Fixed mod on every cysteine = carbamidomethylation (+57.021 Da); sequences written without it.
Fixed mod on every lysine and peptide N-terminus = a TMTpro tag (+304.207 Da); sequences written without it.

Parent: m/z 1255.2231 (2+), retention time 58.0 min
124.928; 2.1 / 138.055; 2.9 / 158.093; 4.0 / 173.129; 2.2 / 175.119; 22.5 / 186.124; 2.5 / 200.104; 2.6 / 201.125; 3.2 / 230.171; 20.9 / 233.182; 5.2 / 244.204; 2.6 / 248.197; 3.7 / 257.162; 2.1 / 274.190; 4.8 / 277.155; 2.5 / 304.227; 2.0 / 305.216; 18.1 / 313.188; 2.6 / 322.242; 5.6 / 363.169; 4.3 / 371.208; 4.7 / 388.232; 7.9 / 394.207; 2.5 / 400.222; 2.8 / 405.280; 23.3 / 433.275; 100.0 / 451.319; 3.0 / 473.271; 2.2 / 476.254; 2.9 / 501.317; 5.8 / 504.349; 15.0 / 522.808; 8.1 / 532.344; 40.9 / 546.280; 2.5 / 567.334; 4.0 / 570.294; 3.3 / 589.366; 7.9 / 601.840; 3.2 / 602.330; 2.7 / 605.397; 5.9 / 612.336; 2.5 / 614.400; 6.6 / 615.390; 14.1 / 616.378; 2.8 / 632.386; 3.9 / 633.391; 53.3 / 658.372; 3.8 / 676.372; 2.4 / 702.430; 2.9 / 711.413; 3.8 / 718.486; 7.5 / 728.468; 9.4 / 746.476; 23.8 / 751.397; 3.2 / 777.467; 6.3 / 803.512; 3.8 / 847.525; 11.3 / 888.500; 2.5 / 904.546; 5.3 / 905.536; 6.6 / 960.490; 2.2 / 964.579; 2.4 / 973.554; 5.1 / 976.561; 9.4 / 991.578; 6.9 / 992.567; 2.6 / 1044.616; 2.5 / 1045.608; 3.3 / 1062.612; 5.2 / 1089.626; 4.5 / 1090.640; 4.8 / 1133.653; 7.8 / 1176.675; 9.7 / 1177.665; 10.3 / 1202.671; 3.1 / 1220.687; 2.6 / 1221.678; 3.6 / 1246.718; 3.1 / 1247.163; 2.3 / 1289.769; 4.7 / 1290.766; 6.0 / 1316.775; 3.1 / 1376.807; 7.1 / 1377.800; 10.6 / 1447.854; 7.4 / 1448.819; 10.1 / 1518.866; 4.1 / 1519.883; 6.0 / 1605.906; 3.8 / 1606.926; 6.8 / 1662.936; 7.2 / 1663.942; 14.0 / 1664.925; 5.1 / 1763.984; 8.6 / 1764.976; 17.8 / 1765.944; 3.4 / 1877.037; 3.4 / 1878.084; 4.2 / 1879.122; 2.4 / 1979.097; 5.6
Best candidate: QVTITGSAASISLAQYLINVR 99%
PTMs: only the fixed ones
Monoisotopic mass: 2508.4236 Da
Precursor mass error: +3.2 ppm
Taxon: Mus musculus
Observed mass: 2508.432 Da
Order not fixed by the main ion series: S12-L13
What each peak is:
158.093 y1-NH3
173.129 VT-CO internal
175.119 y1
200.104 AQ internal
201.125 VT internal
257.162 y2-NH3
274.190 y2
277.155 YL internal
305.216 intact tag
313.188 LAQ internal
363.169 AQY internal
371.208 y3-NH3
388.232 y3
400.222 SLAQ internal
405.280 a1
433.275 b1
476.254 LAQY internal
501.317 y4
504.349 a2
532.344 b2
605.397 a3
614.400 y5
615.390 b3-H2O
633.391 b3
718.486 a4
728.468 b4-H2O
746.476 b4
777.467 y6
847.525 b5
888.500 y7-NH3
904.546 b6
905.536 y7
976.561 y8
991.578 b7
1044.616 b8-H2O
1062.612 b8
1133.653 b9
1176.675 y10
1202.671 b10-H2O
1220.687 b10
1246.718 precursor-NH3++
1289.769 y11
1290.766 y11 iso1
1376.807 y12
1377.800 y12 iso1
1447.854 y13
1518.866 y14
1605.906 y15
1662.936 y16
1663.942 y16 iso1
1763.984 y17
1764.976 y17 iso1
1877.037 y18

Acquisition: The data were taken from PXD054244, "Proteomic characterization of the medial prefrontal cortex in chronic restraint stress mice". Species sampled: Mus musculus. Sample conditions: material: medial prefrontal cortex. Protease for the digest: trypsin. Instrument: Orbitrap Fusion Lumos.